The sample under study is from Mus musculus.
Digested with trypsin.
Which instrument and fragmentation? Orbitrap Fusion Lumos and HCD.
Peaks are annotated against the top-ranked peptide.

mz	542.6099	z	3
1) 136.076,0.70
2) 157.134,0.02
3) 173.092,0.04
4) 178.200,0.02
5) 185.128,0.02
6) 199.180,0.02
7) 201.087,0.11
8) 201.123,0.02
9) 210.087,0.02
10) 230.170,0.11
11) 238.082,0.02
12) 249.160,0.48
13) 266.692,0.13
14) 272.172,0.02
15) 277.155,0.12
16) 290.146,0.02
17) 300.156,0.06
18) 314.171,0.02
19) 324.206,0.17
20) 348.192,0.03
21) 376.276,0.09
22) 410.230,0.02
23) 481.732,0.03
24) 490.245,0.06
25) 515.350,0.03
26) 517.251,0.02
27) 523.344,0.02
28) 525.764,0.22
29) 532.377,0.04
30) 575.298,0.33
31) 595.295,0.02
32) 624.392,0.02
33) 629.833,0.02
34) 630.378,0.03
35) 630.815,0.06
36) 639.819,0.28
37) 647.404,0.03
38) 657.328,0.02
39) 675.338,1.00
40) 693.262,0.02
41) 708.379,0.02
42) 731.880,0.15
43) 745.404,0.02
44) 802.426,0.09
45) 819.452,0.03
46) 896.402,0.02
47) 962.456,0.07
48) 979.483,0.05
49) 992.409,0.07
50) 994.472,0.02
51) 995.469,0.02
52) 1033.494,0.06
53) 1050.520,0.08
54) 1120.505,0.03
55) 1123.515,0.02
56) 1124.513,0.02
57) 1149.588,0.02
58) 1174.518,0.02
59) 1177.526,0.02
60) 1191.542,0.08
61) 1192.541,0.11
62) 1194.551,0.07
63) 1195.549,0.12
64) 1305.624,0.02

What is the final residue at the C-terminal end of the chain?
K, lysine.

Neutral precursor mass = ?
First m/z − 1.00728, then × 3: 1624.808 Da.

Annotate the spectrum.
376.276,y1 +K(+229.16)
532.377,y2 +R
266.692,y2++
647.404,y3 +D
324.206,y3++
819.452,y5 +GD
410.230,y5++
979.483,y6 +C(+57.02)
490.245,y6++
1050.520,y7 +A
525.764,y7++
1149.588,y8 +V
575.298,y8++
639.819,y9++ +E
675.338,y10++ +A
731.880,y11++ +L
277.155,b2 +YL
348.192,b3 +A
515.350,y2-NH3
630.378,y3-NH3
745.404,y4-NH3
802.426,y5-NH3
962.456,y6-NH3
481.732,y6-NH3++
1033.494,y7-NH3
517.251,y7-NH3++
630.815,y9-H2O++
249.160,a2
157.134,internal LA-CO
173.092,internal AE-CO
185.128,internal LA
201.087,internal AE
300.156,internal AEV
314.171,internal LAE
136.076,imm. Y
230.170,cleaved tag

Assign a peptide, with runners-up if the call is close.
  YLAEVAC(+57.02)GDDRK(+229.16) (0.99)

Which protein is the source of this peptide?
14-3-3 protein theta (Ywhaq, P68254), residues 128 to 139.

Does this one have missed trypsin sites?
1 left uncut: after R11.

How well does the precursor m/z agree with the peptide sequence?
The m/z should be 542.6100 in theory, so the error is -0.2 ppm.

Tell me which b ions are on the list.
b2 and b3.